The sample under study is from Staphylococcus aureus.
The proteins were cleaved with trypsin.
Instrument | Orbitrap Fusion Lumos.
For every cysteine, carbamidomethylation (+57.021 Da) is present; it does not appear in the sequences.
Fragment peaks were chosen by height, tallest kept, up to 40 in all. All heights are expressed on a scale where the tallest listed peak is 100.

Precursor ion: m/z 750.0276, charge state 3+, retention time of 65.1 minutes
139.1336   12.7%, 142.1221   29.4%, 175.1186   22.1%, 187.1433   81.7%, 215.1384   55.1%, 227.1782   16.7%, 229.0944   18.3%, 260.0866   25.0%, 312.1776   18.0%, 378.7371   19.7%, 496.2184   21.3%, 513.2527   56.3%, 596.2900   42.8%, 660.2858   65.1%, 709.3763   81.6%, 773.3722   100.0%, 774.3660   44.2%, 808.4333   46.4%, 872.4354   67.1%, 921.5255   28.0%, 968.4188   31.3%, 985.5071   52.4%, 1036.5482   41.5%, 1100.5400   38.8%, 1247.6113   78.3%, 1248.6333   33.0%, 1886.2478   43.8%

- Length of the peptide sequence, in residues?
  The peptide is 20 residues long.

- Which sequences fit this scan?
  ITSGDINNGEFDLVIM[Oxidation]SNHR
Certainty: 0.99

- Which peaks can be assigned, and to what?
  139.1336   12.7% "?", 142.1221   29.4% "?", 175.1186   22.1% "y1", 187.1433   81.7% "a2", 215.1384   55.1% "b2", 227.1782   16.7% "?", 229.0944   18.3% "NN internal", 260.0866   25.0% "SGD internal", 312.1776   18.0% "y2", 378.7371   19.7% "?", 496.2184   21.3% "y4-NH3", 513.2527   56.3% "y4", 596.2900   42.8% "y5-CH4SO", 660.2858   65.1% "y5", 709.3763   81.6% "y6-CH4SO", 773.3722   100.0% "y6", 774.3660   44.2% "y13++", 808.4333   46.4% "?", 872.4354   67.1% "y7", 921.5255   28.0% "y8-CH4SO", 968.4188   31.3% "?", 985.5071   52.4% "y8", 1036.5482   41.5% "y9-CH4SO", 1100.5400   38.8% "y9", 1247.6113   78.3% "y10", 1248.6333   33.0% "?", 1886.2478   43.8% "?"

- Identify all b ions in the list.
  b2.

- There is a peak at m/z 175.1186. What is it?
  Identity of m/z 175.1186: y1 - the last residue (R), charge 1+.